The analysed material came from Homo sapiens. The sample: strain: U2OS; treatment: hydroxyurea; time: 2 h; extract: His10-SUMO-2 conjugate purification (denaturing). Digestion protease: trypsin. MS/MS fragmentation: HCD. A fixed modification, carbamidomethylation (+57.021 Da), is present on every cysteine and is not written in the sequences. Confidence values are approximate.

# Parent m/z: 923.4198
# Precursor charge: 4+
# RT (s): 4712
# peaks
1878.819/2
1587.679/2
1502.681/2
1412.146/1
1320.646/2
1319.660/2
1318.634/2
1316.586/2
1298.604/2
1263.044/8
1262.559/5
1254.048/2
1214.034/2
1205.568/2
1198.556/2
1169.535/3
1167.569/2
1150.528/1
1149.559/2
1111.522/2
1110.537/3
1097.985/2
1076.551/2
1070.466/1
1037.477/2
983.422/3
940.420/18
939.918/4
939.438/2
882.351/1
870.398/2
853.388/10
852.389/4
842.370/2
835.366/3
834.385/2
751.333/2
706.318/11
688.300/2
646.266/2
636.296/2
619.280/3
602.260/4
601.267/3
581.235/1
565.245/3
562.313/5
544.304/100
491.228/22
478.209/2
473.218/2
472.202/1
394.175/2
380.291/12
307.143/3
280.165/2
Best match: SSSLNFSFPSLPTMGQMPGHSSDTSGLSFSQPSCK (prob. 90%)
Modified residues: only the fixed ones
Elemental formula: C157H240N42O55S3
Calculated monoisotopic mass: 3689.6436 Da
Explained intensity: 36%
Neutral mass: 3689.650 Da
Order not shown by the fragments: S1-F6, S7-F8, P9-L11, P12-M14, G15-M17, P18-D23, T24-L27, S30-Q31, C34-K35
Fragment matches: {"307.14": "y2", "394.18": "y3", "472.20": "b5-NH3", "473.22": "y4-H2O", "491.23": "y4", "581.24": "int(PGHSSD)", "602.26": "y5-NH3", "636.30": "b6", "646.27": "int(PTMGQM)", "706.32": "y6", "852.39": "b8-H2O", "853.39": "y7", "870.40": "b8", "939.92": "y18++", "940.42": "y8", "1097.99": "y21++", "1149.56": "b11-H2O", "1167.57": "b11", "1262.56": "y24++", "1298.60": "y12", "1878.82": "y18"}